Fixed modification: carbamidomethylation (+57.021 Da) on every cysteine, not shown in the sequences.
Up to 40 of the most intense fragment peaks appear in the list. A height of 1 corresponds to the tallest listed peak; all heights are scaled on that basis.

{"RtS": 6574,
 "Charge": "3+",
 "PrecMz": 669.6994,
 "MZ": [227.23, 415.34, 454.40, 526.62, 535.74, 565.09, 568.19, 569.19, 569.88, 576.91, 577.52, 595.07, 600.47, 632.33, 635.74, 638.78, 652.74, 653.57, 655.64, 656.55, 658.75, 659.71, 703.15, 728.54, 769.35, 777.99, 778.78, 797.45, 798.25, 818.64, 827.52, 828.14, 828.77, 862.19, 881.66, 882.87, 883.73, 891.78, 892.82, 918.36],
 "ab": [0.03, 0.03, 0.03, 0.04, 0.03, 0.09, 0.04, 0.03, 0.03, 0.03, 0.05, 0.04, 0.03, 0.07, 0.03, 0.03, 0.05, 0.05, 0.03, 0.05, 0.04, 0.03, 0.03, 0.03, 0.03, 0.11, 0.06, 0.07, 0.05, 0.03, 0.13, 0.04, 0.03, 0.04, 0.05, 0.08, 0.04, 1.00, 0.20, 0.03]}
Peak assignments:
y3 +EE[Dehydrated]R: 415.34
b2 +II: 227.23
b5 +GAV: 454.40
b11^2+: 576.91
y16-17^2+: 882.87
Putative peptide: IIGAVDQIQLTQAQLEE[Dehydrated]R [20%]; alternatively IIGAVDQIQLTQAQLE[Dehydrated]ER [20%]
The doubt is over which residue is modified.
Precursor neutral mass: 2006.076 Da

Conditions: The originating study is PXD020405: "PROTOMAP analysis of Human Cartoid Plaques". Sampled organism(s): Homo sapiens. The sample: material: carotid atherosclerotic plaque tissue; clinical group: carotid atherosclerosis; method: SDS-PAGE in-gel tryptic digest, label-free LC-MS/MS; fraction: gel band 10. Proteins were cut into peptides with trypsin. Dissociation method: CID. Fragment m/z values are accurate only to about 0.5.